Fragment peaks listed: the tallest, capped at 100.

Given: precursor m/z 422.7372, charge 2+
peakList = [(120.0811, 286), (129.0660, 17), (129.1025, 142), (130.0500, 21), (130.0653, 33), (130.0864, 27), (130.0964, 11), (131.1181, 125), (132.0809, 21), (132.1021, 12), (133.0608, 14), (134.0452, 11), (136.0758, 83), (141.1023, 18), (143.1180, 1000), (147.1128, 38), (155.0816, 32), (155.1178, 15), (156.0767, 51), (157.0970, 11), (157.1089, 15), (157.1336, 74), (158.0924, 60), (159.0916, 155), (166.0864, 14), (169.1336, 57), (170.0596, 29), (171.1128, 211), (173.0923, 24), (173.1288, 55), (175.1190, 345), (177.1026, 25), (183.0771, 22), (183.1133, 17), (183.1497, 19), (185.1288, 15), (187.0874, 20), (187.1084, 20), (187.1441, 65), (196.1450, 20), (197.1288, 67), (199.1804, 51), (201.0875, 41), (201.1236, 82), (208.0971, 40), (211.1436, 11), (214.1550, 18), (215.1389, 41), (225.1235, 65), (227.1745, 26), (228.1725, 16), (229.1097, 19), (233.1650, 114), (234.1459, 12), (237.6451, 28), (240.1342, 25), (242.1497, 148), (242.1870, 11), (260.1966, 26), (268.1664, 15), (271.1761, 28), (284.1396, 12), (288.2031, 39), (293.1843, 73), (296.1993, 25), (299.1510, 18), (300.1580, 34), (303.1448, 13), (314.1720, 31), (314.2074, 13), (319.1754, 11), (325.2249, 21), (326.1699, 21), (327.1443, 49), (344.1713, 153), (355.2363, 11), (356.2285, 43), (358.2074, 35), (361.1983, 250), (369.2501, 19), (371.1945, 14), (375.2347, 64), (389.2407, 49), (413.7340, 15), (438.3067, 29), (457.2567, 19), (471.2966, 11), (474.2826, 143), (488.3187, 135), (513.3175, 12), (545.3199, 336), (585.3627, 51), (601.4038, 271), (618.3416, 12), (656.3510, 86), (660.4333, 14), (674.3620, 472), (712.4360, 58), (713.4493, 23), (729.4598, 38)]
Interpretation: GLEAIWR, probability 0.98
PTMs: none
Chemical formula: C39H61N11O10
Calculated mass: 843.4603 Da
Error: -0.5 ppm
Explained intensity: 51%
Cleavage: one end was not made by the enzyme
Order not fixed by the main ion series: G1-L2
Assignments: 143.1180 (a2) | 157.1089 (y1-H2O) | 157.1336 (internal AI-CO) | 158.0924 (y1-NH3) | 159.0916 (imm(W)) | 171.1128 (b2) | 173.0923 (internal EA-CO) | 175.1190 (y1) | 183.0771 (internal EA-H2O) | 185.1288 (internal AI) | 201.0875 (internal EA) | 300.1580 (b3) | 314.1720 (internal LEA) | 344.1713 (y2-NH3) | 361.1983 (y2) | 371.1945 (b4) | 413.7340 (parent-H2O 2+) | 457.2567 (y3-NH3) | 474.2826 (y3) | 545.3199 (y4) | 656.3510 (y5-H2O) | 674.3620 (y5)

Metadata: Material from Mus musculus was analysed. Conditions of this sample: material: kidney mitochondrial membranes; genotype: Ndufs4 knockout (-/-); health: Leigh syndrome model; time: age 4-5 weeks. The enzyme used for digestion was trypsin. Instrument and fragmentation method: Q Exactive HF, HCD.